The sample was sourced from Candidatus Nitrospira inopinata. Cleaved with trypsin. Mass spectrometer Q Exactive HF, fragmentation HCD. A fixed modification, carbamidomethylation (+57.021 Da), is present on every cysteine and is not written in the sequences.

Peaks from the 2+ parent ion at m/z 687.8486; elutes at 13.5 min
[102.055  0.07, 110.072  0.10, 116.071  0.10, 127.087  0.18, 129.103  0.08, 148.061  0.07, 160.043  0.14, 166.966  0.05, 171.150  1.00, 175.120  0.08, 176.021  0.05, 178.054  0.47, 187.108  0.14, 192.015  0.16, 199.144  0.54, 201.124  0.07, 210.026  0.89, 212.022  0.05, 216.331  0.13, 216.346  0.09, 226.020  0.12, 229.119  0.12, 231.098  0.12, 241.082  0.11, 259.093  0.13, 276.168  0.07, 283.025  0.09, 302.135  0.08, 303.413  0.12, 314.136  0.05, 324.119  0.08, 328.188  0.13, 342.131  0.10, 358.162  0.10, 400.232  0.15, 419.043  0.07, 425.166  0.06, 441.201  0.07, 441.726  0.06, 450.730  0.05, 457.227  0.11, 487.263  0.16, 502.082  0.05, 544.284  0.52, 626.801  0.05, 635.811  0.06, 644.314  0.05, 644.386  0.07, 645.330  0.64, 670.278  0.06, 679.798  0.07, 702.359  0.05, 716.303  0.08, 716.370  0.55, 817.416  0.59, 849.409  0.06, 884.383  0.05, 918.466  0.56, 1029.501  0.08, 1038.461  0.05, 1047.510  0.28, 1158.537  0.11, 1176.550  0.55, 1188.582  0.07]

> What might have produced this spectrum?
VVEETTATGSGRAP (near certain)

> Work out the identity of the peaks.
a2 at 171.15; y7 at 645.33; y9 at 817.42; y10 at 918.47; y8 at 716.37; y12 at 1176.55; b2 at 199.14; y6 at 544.28; y11 at 1047.51; y5 at 487.26; y4 at 400.23; y2 at 187.11; b3 at 328.19; EE internal at 259.09; ET internal at 231.10; VE internal at 229.12; EE-H2O internal at 241.08; y12-H2O at 1158.54; b4 at 457.23; y1 at 116.07; VEE internal at 358.16; y11-H2O at 1029.50; immonium E at 102.06; VE-CO internal at 201.12; b12 at 1188.58; y10-H2O++ at 450.73

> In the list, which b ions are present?
b2, b3, b4 and b12.

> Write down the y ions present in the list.
y1, y2, y4, y5, y6, y7, y8, y9, y10, y11 and y12.

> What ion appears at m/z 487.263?
The m/z 487.263 peak is y5, meaning the last 5 residues (SGRAP), charge 1+.

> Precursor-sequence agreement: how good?
Using the theoretical m/z of 687.8466, one obtains an error of +2.9 ppm.